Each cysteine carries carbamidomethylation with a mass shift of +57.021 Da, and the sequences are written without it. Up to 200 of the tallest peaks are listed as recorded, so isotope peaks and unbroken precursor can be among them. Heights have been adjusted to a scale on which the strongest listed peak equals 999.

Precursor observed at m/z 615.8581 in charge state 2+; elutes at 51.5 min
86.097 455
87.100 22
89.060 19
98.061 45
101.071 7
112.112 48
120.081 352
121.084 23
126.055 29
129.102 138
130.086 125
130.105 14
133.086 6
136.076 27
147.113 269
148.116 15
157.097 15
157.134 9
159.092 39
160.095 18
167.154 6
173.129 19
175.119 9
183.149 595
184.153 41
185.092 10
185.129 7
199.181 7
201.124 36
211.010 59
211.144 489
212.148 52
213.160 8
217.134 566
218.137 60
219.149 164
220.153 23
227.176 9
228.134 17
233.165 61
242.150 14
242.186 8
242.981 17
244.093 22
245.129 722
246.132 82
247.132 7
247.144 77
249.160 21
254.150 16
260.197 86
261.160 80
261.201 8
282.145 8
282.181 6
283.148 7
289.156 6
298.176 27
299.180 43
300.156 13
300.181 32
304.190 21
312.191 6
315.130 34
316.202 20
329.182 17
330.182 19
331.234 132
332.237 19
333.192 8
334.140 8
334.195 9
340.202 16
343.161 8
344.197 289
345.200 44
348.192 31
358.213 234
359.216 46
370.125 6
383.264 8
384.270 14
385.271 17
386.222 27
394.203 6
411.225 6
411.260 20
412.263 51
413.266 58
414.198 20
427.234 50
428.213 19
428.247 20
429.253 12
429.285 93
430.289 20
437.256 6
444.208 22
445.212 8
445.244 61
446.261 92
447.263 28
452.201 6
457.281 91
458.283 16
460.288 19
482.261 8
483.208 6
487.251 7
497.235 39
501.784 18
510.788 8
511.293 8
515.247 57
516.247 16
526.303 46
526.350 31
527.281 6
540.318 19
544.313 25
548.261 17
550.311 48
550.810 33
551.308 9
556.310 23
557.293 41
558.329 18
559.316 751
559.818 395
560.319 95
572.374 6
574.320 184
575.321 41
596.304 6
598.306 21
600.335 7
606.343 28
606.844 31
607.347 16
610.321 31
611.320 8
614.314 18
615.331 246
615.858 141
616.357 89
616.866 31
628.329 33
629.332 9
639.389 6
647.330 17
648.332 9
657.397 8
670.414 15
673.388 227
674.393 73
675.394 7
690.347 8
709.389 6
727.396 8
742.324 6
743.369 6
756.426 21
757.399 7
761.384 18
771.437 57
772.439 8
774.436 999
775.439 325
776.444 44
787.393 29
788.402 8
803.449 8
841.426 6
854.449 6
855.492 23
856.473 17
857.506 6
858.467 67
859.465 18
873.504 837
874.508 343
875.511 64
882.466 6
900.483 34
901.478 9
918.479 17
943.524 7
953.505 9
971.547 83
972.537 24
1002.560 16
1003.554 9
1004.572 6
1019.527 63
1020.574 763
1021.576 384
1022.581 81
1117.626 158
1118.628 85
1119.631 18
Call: LPFVTVQDALK
Posterior probability: 99%
Close rivals: none found
PTMs: none; Theoretical neutral mass: 1229.7020 Da; Mass error: -0.3 ppm; Bonds covered: 10 of 10; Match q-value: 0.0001; From protein: 1-deoxy-D-xylulose 5-phosphate reductoisomerase (dxr, Q55663); Species: Synechocystis sp.; Order not shown by the fragments: none
Peak labels: immonium L/I = 86.097; immonium L/I isotope = 87.100; immonium Q = 101.071; immonium F = 120.081; immonium F isotope = 121.084; y(1)-H2O = 129.102; y(1)-NH3 = 130.086; y(1)-H2O isotope = 130.105; y(1) = 147.113; y(1) isotope = 148.116; int(AL-CO) = 157.134; int(VT-CO) = 173.129; a(2) = 183.149; a(2) isotope = 184.153; int(AL) = 185.129; int(VT) = 201.124; b(2) = 211.144; b(2) isotope = 212.148; int(PF-CO) = 217.134; int(PF-CO) isotope = 218.137; int(FV-CO) = 219.149; int(FV-CO) isotope = 220.153; int(VQ) = 228.134; y(2)-H2O = 242.186; int(QD) = 244.093; int(PF) = 245.129; int(PF) isotope = 246.132; int(FV) = 247.144; y(2) = 260.197; y(2) isotope = 261.201; int(DAL) = 300.156; int(QDA) = 315.130; int(TVQ) = 329.182; int(FVT-H2O) = 330.182; y(3) = 331.234; y(3) isotope = 332.237; b(3)-H2O = 340.202; int(VQD) = 343.161; int(PFV) = 344.197; int(PFV) isotope = 345.200; int(FVT) = 348.192; b(3) = 358.213; b(3) isotope = 359.216; int(VQDA) = 414.198; int(QDAL) = 428.213; y(4)-H2O = 428.247; y(4)-H2O isotope = 429.253; a(4) = 429.285; a(4) isotope = 430.289; y(8) 2+ = 437.256; int(TVQD) = 444.208; int(TVQD) isotope = 445.212; int(PFVT) = 445.244; y(4) = 446.261; int(FVTV) = 447.263; b(4) = 457.281; b(4) isotope = 458.283; y(9)-H2O 2+ = 501.784; y(9) 2+ = 510.788; y(9) 2+ isotope = 511.293; b(5)-H2O = 540.318; int(PFVTV) = 544.313; y(10)-H2O 2+ = 550.311; y(10)-H2O 2+ isotope = 550.810; y(10)-H2O 2+ 2nd isotope = 551.308; y(5)-H2O = 556.310; y(5)-NH3 = 557.293; b(5) = 558.329; y(10) 2+ = 559.316; y(10) 2+ isotope = 559.818; y(10) 2+ 2nd isotope = 560.319; y(5) = 574.320; y(5) isotope = 575.321; precursor 2+ = 615.858; precursor 2+ isotope = 616.357; b(6)-H2O = 639.389; b(6) = 657.397; y(6) = 673.388; y(6) isotope = 674.393; y(6) 2nd isotope = 675.394; y(7)-H2O = 756.426; y(7) = 774.436; y(7) isotope = 775.439; y(7) 2nd isotope = 776.444; y(8)-H2O = 855.492; y(8)-NH3 = 856.473; y(8) = 873.504; y(8) isotope = 874.508; y(8) 2nd isotope = 875.511; b(8)-H2O = 882.466; b(8) = 900.483; b(8) isotope = 901.478; b(9)-H2O = 953.505; y(9)-H2O = 1002.560; y(9) = 1020.574; y(9) isotope = 1021.576; y(9) 2nd isotope = 1022.581; y(10) = 1117.626; y(10) isotope = 1118.628; y(10) 2nd isotope = 1119.631

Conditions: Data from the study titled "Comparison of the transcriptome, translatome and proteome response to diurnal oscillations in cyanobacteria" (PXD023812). Sample from Synechocystis sp. PCC 6803 substr. GT-I. The protease here was trypsin. For these measurements the instrument was Q Exactive HF and fragmentation was done by HCD.